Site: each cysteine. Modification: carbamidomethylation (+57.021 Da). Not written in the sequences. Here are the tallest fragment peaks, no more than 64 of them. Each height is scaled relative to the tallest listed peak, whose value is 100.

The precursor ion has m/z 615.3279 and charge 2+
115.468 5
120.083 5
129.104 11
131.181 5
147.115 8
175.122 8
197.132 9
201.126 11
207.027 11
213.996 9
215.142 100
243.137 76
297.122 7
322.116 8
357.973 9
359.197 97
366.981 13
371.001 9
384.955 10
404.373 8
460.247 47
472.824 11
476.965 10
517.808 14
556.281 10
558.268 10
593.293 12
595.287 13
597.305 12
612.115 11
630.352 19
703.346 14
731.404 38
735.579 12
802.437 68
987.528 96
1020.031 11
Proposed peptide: LEGQATAVTPN(deam)K (confidence 99%)
Molecular formula: C52H88N14O20
Precursor error: +9.2 ppm
Intensity explained: 69%
Bond coverage: 7 of 11
From protein: Oxysterol-binding protein-related protein 11 (OSBPL11, Q9BXB4)
Location: 19-30
Precursor neutral mass: 1228.641 Da
Annotated peaks: {"y1 +K": 147.115, "y3 +PN(deam)": 359.197, "y4 +T": 460.247, "y6 +AV": 630.352, "y7 +T": 731.404, "y8 +A": 802.437, "y10 +GQ": 987.528, "b2 +LE": 243.137, "y1-18": 129.104, "a2": 215.142, "internal VT": 201.126}

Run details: Derived from Homo sapiens. The proteins had been digested by trypsin. Which fragmentation method? HCD.